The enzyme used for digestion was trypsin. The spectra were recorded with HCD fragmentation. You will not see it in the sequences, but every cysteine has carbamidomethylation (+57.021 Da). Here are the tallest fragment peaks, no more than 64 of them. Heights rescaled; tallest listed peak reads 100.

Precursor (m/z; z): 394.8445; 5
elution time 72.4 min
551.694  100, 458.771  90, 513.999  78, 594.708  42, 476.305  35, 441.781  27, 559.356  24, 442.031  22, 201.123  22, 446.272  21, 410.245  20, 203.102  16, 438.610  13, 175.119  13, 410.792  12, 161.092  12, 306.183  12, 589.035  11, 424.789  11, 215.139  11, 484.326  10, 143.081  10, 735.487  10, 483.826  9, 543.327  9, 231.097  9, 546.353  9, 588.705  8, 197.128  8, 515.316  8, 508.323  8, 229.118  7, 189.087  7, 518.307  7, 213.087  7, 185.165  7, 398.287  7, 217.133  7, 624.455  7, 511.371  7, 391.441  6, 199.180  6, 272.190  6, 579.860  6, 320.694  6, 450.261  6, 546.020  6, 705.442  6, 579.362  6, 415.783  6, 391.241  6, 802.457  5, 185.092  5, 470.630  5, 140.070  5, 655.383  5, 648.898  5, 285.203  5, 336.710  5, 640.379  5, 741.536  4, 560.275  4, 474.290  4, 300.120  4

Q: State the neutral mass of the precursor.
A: Neutral mass = 5 × (m/z − 1.00728) = 1969.186 Da.

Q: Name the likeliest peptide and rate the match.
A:
#1 STELLIRKLPFQ(+0.98)RLVR (confidence 0.99)

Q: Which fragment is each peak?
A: 161.09 (a2), 175.12 (y1), 189.09 (b2), 203.10 (TE-CO internal), 213.09 (TE-H2O internal), 231.10 (TE internal), 272.19 (y4++), 285.20 (RK internal), 300.12 (b3-H2O), 306.18 (y7+++), 336.71 (y5++), 391.24 (prec-H2O^5), 391.44 (prec-NH3^5), 398.29 (IRK internal), 410.25 (y6++), 438.61 (y10+++), 450.26 (y7-NH3++), 458.77 (y7++), 476.31 (y11+++), 511.37 (LIRK internal), 514.00 (y12+++), 515.32 (y8++), 551.69 (y13+++), 579.36 (y9++), 579.86 (y9++ isotope), 594.71 (y14+++), 648.90 (y10-NH3++), 655.38 (y5-NH3), 705.44 (y11-NH3++), 802.46 (y6-NH3)